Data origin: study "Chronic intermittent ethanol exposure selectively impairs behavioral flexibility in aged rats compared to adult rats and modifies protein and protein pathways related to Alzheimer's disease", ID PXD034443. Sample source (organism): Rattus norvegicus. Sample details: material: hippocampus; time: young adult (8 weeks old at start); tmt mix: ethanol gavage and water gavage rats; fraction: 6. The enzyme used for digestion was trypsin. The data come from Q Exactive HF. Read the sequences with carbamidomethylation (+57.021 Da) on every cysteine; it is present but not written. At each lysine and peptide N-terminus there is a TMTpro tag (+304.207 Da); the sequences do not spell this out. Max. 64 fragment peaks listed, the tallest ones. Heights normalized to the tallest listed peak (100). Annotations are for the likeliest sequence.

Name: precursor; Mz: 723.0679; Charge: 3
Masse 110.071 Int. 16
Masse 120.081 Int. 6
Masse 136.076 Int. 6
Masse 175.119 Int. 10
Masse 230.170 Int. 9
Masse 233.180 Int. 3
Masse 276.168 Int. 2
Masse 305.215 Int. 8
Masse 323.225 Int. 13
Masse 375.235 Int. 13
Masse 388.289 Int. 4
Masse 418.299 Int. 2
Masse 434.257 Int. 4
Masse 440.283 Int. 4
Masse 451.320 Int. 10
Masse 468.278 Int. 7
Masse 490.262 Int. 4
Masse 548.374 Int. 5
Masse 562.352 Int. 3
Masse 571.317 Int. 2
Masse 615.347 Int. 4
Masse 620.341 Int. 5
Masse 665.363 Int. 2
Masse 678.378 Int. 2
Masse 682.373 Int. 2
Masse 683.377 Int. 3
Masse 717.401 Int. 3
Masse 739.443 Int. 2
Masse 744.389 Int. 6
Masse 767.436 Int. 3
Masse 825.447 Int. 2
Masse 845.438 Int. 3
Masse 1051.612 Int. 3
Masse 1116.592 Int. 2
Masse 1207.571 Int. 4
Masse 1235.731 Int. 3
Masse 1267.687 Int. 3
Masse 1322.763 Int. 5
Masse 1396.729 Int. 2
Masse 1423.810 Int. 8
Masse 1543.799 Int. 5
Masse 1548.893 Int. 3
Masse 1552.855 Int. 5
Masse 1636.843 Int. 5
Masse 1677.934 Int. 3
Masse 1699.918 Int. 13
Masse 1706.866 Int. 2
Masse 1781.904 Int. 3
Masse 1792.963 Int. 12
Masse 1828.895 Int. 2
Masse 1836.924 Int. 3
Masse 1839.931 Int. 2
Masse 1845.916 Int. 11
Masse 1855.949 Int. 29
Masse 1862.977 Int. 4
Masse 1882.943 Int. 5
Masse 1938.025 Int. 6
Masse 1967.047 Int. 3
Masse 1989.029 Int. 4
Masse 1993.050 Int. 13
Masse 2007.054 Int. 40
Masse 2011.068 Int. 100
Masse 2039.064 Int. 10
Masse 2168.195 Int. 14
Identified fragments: y1 +R at 175.119, y2 +T at 276.168, y3 +V at 375.235, y4 +D at 490.262, y6 +KE at 1051.612, y8 +AL at 1235.731, y9 +S at 1322.763, y10 +T at 1423.810, y11 +E at 1552.855, y12 +F at 1699.918, b1 +Y at 468.278, b2 +F at 615.347, b3 +E at 744.389, b4 +T at 845.438, b7 +SAL at 1116.592, b8 +K at 1548.893, b9 +E at 1677.934, b10 +D at 1792.963, a1 at 440.283, imm F at 120.081, imm Y at 136.076, whole tag at 305.215
Potential peptides:
  YFETSALKEDVTR - 99%
Calculated monoisotopic mass: 2166.1818 Da
Precursor mass error: +0.0 ppm
Matched intensity: 26%
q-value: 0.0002
Taxon: Rattus norvegicus
Observed mass: 2166.182 Da